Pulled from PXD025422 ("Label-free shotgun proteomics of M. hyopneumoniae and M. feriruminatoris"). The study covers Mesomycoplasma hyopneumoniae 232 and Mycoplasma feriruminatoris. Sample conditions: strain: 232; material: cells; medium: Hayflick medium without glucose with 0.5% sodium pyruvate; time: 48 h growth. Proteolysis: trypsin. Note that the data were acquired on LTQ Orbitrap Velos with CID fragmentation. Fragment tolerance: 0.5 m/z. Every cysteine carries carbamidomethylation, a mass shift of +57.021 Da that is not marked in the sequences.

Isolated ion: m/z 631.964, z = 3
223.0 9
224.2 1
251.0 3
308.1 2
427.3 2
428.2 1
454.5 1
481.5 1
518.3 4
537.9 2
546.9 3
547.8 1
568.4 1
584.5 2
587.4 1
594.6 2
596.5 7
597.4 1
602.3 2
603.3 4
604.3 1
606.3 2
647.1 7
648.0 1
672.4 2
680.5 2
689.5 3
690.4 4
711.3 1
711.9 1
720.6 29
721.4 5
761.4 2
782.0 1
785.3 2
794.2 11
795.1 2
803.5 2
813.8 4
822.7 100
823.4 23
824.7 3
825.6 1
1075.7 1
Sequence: SYGFFTPYEFSGHGIGK
Probability correct: 90%
Calculated monoisotopic mass: 1892.8733 Da; Cleavages seen: 7 of 16; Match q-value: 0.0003; Source protein: Methionine aminopeptidase (map, Q601J3); Measured neutral mass: 1892.870 Da; Stretches of unproven order: P7-E9, F10-K17
Assignments: 223.0 -> a2, 251.0 -> b2, 308.1 -> b3, 537.9 -> b9-18^2+, 546.9 -> b9^2+, 596.5 -> y11^2+, 602.3 -> b5, 603.3 -> y16^3+, 647.1 -> y12^2+, 720.6 -> y13^2+, 794.2 -> y14^2+, 822.7 -> y15^2+